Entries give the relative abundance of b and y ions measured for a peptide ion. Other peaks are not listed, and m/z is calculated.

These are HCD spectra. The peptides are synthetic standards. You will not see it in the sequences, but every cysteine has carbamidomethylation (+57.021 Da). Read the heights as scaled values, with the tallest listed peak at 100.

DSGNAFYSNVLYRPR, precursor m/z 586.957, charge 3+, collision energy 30
175.119 4 y1
203.066 15 b2
260.088 2 b3
272.172 5 y2
374.131 6 b4
445.168 11 b5
459.269 4 y7++
502.785 27 y8++
584.317 87 y9++
591.336 2 y4
657.851 100 y10++
693.370 56 y11++
704.420 3 y5
750.391 20 y12++
778.902 51 y13++
822.418 3 y14++
1004.564 2 y8

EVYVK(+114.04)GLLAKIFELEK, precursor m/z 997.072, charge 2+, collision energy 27
147.113 9 y1
229.118 15 b2
276.155 15 y2
389.239 12 y3
392.182 29 b3
518.282 17 y4
751.951 26 y12++
801.485 45 y13++
883.017 100 y14++
924.019 19 b15++
977.567 27 y8
1090.651 22 y9
1260.756 74 y11
1328.794 15 b11
1475.862 14 b12
1502.894 32 y12

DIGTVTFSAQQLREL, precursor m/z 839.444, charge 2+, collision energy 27
229.118 20 b2
261.145 1 y2
286.140 12 b3
387.187 25 b4
417.246 27 y3
486.256 9 b5
530.330 17 y4
546.296 2 y9++
587.304 9 b6
596.820 2 y10++
646.354 2 y11++
658.388 16 y5
725.388 2 y13++
734.372 3 b7
773.897 2 b14++
786.447 20 y6
857.484 24 y7
892.441 2 b9
944.516 59 y8
1020.500 1 b10
1091.584 46 y9
1148.558 3 b11
1192.632 100 y10
1261.642 3 b12
1291.700 27 y11
1392.748 4 y12
1417.743 4 b13
1449.770 13 y13

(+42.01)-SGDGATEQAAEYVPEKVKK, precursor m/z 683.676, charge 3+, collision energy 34
147.113 11 y1
187.071 4 b2
275.208 15 y2
302.098 21 b3
359.120 28 b4
364.737 17 y6++
374.276 6 y3
414.271 3 y7++
502.371 11 y4
560.324 4 y9++
595.843 3 y10++
631.361 6 y11++
695.390 5 y12++
728.466 100 y6
759.912 11 y13++
810.436 23 y14++
827.535 22 y7
845.954 7 y15++
874.465 11 y16++
990.598 19 y8
1119.641 17 y9
1190.678 21 y10
1261.715 12 y11

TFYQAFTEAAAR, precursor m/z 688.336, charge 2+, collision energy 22
175.119 5 y1
246.156 10 y2
249.123 65 b2
317.193 10 y3
388.230 12 y4
412.187 27 b3
482.746 8 y9++
517.273 15 y5
540.245 20 b4
564.278 100 y10++
611.282 27 b5
618.321 45 y6
637.812 5 y11++
758.351 10 b6
765.389 85 y7
836.426 100 y8
859.398 2 b7
964.485 50 y9
1059.478 2 b9
1127.548 58 y10
1130.515 2 b10